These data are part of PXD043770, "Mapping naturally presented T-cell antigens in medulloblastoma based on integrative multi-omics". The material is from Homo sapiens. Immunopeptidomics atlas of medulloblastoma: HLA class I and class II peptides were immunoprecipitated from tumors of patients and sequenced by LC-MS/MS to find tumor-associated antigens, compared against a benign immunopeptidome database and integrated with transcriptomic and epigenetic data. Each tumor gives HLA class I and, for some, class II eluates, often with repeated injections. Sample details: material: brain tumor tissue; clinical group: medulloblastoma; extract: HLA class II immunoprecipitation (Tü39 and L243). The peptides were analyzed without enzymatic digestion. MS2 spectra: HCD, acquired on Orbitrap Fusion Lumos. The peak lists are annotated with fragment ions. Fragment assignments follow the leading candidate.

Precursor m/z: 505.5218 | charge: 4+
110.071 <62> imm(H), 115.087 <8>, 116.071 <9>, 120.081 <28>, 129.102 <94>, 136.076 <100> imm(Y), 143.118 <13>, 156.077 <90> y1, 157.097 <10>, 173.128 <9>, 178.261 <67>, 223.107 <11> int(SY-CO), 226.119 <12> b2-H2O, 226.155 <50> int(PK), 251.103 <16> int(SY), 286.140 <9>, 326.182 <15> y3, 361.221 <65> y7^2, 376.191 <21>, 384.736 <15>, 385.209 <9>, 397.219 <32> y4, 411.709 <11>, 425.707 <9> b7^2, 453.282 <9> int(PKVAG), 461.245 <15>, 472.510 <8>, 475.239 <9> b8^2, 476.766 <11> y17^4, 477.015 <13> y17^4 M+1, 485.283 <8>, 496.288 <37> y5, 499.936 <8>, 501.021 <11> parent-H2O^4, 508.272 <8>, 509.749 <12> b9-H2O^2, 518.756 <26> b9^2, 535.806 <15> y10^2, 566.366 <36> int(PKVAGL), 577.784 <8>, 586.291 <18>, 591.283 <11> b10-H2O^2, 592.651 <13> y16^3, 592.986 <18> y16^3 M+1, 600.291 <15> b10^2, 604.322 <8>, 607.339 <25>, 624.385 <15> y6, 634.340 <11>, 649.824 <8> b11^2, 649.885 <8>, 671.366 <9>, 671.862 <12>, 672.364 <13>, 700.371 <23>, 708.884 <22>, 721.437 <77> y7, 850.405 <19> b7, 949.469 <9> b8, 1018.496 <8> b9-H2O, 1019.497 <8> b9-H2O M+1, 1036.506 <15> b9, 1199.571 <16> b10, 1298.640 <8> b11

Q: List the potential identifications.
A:
- DKDRTYAVSYVPKVAGLH: 98%